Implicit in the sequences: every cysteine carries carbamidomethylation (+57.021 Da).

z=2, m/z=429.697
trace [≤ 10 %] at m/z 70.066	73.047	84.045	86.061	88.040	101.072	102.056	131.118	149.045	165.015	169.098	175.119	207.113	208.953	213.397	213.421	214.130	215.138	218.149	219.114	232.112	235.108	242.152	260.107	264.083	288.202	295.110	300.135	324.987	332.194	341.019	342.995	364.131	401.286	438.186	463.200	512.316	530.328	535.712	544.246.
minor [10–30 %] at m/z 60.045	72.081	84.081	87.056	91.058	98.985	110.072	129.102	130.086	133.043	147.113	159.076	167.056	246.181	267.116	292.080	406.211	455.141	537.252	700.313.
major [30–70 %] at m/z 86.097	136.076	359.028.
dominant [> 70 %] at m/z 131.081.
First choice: SAYMCVK
Match confidence: 0.98
Modified residues: only the fixed ones; Chemical formula: C36H59N9O11S2; Theoretical neutral mass: 857.3775 Da; Bond coverage: 5 of 6; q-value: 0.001; Source protein: Alpha-2-macroglobulin (DPMN_107739, A0A9D4K7I7); Protein's organism: Dreissena polymorpha; Observed mass: 857.379 Da
Fragment annotation: a1 60.045; V immonium 72.081; K-17 immonium 84.081; y1-18 129.102; y1-17 130.086; a2 131.081; C(cam) immonium 133.043; Y immonium 136.076; y1 147.113; b2 159.076; int. AY-28 207.113; int. CV-28 232.112; int. AY 235.108; y2 246.181; int. CV 260.107; int. MC-28 264.083; int. YM-28 267.116; int. MC 292.080; int. YM 295.110; y3 406.211; int. YMC 455.141; y4 537.252; y5 700.313

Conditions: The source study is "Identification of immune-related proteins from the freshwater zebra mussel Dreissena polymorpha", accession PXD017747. The biological material was derived from Dreissena polymorpha. The protein sample was treated with trypsin for digestion. Mass spectrometer used: Q Exactive HF.